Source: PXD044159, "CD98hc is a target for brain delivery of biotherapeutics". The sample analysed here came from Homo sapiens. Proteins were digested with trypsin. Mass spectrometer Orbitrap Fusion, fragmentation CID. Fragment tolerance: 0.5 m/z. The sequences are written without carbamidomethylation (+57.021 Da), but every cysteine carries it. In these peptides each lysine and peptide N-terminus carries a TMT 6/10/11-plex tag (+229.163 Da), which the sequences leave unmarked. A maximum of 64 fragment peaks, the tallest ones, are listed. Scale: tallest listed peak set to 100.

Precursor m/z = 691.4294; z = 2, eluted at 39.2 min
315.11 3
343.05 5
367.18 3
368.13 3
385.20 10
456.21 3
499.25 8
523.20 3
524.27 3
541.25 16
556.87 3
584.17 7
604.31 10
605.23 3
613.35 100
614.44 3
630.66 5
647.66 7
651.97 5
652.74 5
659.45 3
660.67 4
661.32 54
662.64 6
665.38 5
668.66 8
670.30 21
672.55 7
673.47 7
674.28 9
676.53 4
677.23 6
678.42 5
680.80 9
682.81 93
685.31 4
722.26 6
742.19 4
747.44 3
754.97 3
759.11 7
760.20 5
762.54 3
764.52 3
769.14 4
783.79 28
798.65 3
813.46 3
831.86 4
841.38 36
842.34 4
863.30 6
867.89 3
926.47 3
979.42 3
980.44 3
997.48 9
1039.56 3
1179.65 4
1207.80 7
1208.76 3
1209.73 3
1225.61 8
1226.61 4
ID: LLQQERPIR (0.99)
Modifications: only the fixed ones; Elemental formula: C58[13C]4H109N18[15N]O16; Explained intensity: 36%; Backbone bonds with an ion: 6 of 8; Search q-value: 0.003; Protein match: Fibrinogen beta chain (FGB, P02675); Protein's organism: Homo sapiens; Cleavage: one end was not made by the enzyme; Stretches of unproven order: P7-I8
Matched peaks:
315.11,a1
367.18,y3-H2O
385.20,y3
456.21,b2
524.27,y4-NH3
541.25,y4
604.31,b8^2
670.30,y5
682.81,precursor-H2O^2
841.38,b5
842.34,b5 13C
926.47,y7
979.42,b6-H2O
980.44,b6-NH3
997.48,b6
1039.56,y8
1179.65,a8